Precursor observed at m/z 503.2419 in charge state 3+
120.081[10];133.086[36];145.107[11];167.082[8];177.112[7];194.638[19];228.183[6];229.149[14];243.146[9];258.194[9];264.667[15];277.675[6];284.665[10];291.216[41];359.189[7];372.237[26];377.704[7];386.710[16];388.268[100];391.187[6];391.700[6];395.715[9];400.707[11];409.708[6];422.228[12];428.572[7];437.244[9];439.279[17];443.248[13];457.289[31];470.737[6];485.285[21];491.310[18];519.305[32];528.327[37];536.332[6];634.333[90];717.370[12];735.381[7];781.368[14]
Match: (itraq4)-LNFDM(ox)TAS(ph)PK(itraq4) [near certain]
PTMs: an iTRAQ 4-plex tag on the N-terminus, oxidation on M5, phosphorylation on S8 and an iTRAQ 4-plex tag on K10
Calculated monoisotopic mass: 1506.7033 Da
Error: +0.4 ppm
Explained intensity: 66%
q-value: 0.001
Protein match: MYND-type zinc finger-containing chromatin reader ZMYND8 (ZMYND8, Q9ULU4)
Taxon: Homo sapiens
Order taken from the database: T6-S8
Assignments: 120.081 imm. F, 145.107 cleaved tag, 194.638 y2++, 229.149 y3-H3PO4++, 258.194 b1+, 264.667 y4-H3PO4++, 291.216 y1+, 372.237 b2+, 388.268 y2+, 457.289 y3-H3PO4+, 491.310 a3+, 519.305 b3+, 528.327 y4-H3PO4+, 634.333 b4+, 717.370 b5-CH4SO+, 781.368 b5+

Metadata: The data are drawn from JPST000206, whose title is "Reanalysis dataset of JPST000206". The sample was obtained from Homo sapiens. The sample: strain: HCT116; material: cells; extract: IMAC phosphopeptide enrichment; itraq mix: metastatic clone (116, 117) and non-metastatic parent clone (114, 115). Proteolysis: trypsin. Spectra were acquired on LTQ Orbitrap Velos.